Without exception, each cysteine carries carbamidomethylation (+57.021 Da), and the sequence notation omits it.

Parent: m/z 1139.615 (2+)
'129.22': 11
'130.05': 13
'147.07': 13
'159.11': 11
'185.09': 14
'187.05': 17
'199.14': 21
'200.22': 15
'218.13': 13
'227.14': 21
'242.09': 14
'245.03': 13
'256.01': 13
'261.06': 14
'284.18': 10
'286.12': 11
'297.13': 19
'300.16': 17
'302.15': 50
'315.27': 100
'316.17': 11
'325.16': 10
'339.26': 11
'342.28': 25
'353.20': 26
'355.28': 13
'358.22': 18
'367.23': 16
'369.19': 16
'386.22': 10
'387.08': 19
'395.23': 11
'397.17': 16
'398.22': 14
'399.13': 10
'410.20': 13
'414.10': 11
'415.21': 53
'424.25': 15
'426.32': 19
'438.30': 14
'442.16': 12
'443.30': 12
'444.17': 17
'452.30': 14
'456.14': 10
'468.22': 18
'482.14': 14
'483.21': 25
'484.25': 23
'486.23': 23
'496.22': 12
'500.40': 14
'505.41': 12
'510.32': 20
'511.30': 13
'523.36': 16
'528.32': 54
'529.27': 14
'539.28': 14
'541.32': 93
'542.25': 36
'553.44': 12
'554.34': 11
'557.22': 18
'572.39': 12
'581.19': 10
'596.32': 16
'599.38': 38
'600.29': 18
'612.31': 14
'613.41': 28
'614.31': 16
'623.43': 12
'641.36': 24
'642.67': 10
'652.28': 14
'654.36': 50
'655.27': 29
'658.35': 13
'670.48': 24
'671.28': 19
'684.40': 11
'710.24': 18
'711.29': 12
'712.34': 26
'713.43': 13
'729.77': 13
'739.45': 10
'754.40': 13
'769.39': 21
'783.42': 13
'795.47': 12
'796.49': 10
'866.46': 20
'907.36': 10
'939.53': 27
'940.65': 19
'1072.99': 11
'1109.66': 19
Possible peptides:
1. LIDEGLAATVADGLGLDLPEPAK (confident)
Molecular formula: C101H168N24O35
Matched intensity: 38%
Cleavages seen: 15 of 22
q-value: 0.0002
Precursor neutral mass: 2277.215 Da
Identified fragments: 315.27 -> y3, 541.32 -> y5, 528.32 -> b5, 654.36 -> y6, 542.25 -> y5 13C, 613.41 -> a6, 939.53 -> y9, 712.34 -> b7, 342.28 -> b3, 641.36 -> b6, 199.14 -> a2, 769.39 -> y7, 227.14 -> b2, 510.32 -> b5-H2O, 866.46 -> b9-H2O, 1109.66 -> y11, 940.65 -> y9 13C, 444.17 -> y4, 529.27 -> b5 13C, 783.42 -> b8, 147.07 -> y1, 130.05 -> y1-NH3, 713.43 -> b7 13C, 218.13 -> y2, 623.43 -> b6-H2O, 684.40 -> a7

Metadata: Organisms in this study: Rhizobium sp. Leaf68 and Sphingomonas sp. Leaf257. Protein digestion was performed with trypsin. Spectra were acquired by HCD fragmentation; the instrument was Orbitrap Fusion. The fragment scans are low resolution (about ±0.5 m/z).